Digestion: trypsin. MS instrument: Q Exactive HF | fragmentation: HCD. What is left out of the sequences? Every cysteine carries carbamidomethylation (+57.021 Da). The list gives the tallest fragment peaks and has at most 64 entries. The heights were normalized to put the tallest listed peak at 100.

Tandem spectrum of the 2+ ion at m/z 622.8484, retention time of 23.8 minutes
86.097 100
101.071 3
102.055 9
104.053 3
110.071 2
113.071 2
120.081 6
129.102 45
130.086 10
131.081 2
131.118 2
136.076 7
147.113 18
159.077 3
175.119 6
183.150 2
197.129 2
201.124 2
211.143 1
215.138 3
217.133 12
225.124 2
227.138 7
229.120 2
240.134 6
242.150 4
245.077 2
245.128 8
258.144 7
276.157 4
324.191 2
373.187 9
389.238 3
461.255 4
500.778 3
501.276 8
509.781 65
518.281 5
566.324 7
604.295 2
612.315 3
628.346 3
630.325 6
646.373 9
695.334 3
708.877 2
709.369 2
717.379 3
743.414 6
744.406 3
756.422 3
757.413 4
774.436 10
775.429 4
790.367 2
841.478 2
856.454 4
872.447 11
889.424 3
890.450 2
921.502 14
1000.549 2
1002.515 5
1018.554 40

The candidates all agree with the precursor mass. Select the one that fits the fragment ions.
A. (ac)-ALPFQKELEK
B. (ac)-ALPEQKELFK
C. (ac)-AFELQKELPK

(A)

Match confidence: confident
Fragment assignments: 147.113 -> y1 +K, 276.157 -> y2 +E, 389.238 -> y3 +L, 518.281 -> y4 +E, 646.373 -> y5 +K, 774.436 -> y6 +Q, 921.502 -> y7 +F, 461.255 -> y7++, 1018.554 -> y8 +P, 509.781 -> y8++, 566.324 -> y9++ +L, 227.138 -> b2 +(ac)-AL, 324.191 -> b3 +P, 856.454 -> b7, 129.102 -> y1-H2O, 130.086 -> y1-NH3, 258.144 -> y2-H2O, 756.422 -> y6-H2O, 757.413 -> y6-NH3, 1000.549 -> y8-H2O, 500.778 -> y8-H2O++, 183.150 -> internal LP-CO, 211.143 -> internal LP, 217.133 -> internal PF-CO, 245.128 -> internal PF, 373.187 -> internal PFQ, 630.325 -> internal PFQKE, 86.097 -> imm L/I, 101.071 -> imm Q, 102.055 -> imm E, 120.081 -> imm F